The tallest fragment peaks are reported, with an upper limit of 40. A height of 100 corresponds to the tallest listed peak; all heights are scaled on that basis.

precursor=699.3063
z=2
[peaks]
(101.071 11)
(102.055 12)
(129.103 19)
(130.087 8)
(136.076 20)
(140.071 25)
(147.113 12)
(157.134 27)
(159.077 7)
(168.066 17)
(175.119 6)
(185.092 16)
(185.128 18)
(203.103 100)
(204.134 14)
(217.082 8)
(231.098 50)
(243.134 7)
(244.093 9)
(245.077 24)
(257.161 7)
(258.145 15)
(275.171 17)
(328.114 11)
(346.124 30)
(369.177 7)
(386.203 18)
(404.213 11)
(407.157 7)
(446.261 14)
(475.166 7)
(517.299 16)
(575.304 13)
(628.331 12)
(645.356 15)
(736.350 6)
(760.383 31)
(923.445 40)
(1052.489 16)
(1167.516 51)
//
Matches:
1. TEDEYDQLEQK (0.99)
Chemical formula: C58H88N14O26; Monoisotopic mass: 1396.5994 Da; Error: -1.0 ppm; Bonds covered: 9 of 10; Neutral mass: 1396.598 Da; Stretches of unproven order: T1-E2
Interpreted peaks: 101.071 is Imm-Q, 102.055 is Imm-E, 129.103 is y1-H2O, 130.087 is y1-NH3, 136.076 is Imm-Y, 147.113 is y1, 203.103 is a2, 217.082 is int(ED-CO), 231.098 is b2, 243.134 is int(LE), 244.093 is int(DQ), 245.077 is int(ED), 257.161 is y2-H2O, 258.145 is y2-NH3, 275.171 is y2, 328.114 is b3-H2O, 346.124 is b3, 386.203 is y3-H2O, 404.213 is y3, 407.157 is int(YDQ), 475.166 is b4, 517.299 is y4, 628.331 is y5-NH3, 645.356 is y5, 760.383 is y6, 923.445 is y7, 1052.489 is y8, 1167.516 is y9

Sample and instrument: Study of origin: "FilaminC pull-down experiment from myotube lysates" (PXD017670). Species in the dataset: Homo sapiens and Mus musculus. Conditions of this sample: strain: C2 myotubes; material: myotube lysate pull-down eluate (gel band). Digestion enzyme: trypsin. Measured on Q Exactive. Where isotope peaks gave a fragment's charge, it was converted to its singly charged m/z.